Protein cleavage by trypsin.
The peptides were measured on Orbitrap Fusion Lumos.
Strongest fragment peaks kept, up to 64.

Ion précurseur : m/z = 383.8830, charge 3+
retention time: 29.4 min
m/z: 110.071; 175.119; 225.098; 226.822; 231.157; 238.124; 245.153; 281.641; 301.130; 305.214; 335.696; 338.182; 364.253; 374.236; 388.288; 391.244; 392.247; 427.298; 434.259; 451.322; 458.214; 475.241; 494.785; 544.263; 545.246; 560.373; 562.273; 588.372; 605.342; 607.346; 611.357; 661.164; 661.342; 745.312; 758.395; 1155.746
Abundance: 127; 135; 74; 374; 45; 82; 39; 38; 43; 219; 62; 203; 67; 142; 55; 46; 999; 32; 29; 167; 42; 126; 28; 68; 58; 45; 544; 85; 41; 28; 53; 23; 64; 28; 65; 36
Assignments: y1 at 175.119 | y2 at 338.182 | y3 at 475.241 | y3^2+ at 238.124 | y4 at 562.273 | y4^2+ at 281.641 | y5 at 661.342 | y6 at 758.395 | b1 at 392.247 | b3 at 588.372 | y3-NH3 at 458.214 | y4-H2O at 544.263 | y4-NH3 at 545.246 | a1 at 364.253 | a3 at 560.373 | int SH at 225.098 | int HY at 301.130 | immonium H at 110.071 | cleaved tag at 305.214
Best candidate: (tmtpro)-SPVSHYR - confident, 99%
Modifications: a TMTpro tag on the N-terminus; Molecular formula: C45[13C]7H81N13[15N]2O14; Theoretical neutral mass: 1148.6263 Da; Explained intensity: 72%; Bonds covered: 6 of 6; Precursor neutral mass: 1148.627 Da; Order taken from the database: none